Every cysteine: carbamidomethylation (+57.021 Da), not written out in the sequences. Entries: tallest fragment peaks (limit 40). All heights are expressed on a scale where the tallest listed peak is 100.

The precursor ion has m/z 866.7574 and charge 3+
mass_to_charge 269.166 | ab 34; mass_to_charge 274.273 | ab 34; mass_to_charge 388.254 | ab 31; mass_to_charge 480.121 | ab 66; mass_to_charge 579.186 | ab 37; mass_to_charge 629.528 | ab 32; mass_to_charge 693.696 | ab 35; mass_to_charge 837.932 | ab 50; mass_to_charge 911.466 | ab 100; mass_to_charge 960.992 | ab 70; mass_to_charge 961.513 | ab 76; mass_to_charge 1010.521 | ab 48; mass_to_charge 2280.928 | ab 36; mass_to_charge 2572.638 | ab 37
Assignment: M(ox)GCDVVVFSGSDNKKEEALQLGAK (prob. 90%)
PTMs: oxidation on M1 | Elemental formula: C109H180N30O39S2 | Backbone bonds with an ion: 6 of 23 | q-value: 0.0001 | Protein's organism: Aspergillus brasiliensis
Peak annotations: y4 = 388.25; b4 = 480.12; b5 = 579.19; y16++ = 837.93; y17++ = 911.47; y18++ = 960.99

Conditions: This sample is of Aspergillus brasiliensis CBS 101740 origin. Recorded for this sample: strain: CBS 101740; material: conidia; treatment: pulsed light; dose: 1.24 J/cm2. Digest: trypsin. The mass spectrometer used for acquisition was Q Exactive HF.